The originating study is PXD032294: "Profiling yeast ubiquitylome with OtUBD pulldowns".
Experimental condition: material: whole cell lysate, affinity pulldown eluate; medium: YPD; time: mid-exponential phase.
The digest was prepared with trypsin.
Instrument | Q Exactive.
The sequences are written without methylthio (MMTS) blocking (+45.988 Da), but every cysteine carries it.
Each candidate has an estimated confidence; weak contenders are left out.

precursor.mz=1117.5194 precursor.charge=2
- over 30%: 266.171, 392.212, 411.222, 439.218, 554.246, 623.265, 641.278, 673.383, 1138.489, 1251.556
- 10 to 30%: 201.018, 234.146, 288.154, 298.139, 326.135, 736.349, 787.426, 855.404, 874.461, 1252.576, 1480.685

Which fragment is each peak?
234.146 (y2), 288.154 (y3-NH3), 298.139 (a3), 326.135 (b3), 392.212 (y4), 411.222 (a4), 439.218 (b4), 554.246 (b5), 623.265 (b6-H2O), 641.278 (b6), 673.383 (y7), 736.349 (b7-H2O), 787.426 (y8), 855.404 (b8), 874.461 (y9), 1138.489 (y11), 1251.556 (y12), 1480.685 (y14)

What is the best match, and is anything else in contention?
1. [Gln->pyro-Glu]-QDVIDSLTQICDSNPAISASK (prob. 99%)

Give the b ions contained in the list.
b3, b4, b5, b6 and b8.

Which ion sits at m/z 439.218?
m/z 439.218 is due to b4, that is, the first 4 residues (QDVI), charge 1+.

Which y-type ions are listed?
y2, y4, y7, y8, y9, y11, y12 and y14.

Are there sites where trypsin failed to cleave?
None were missed.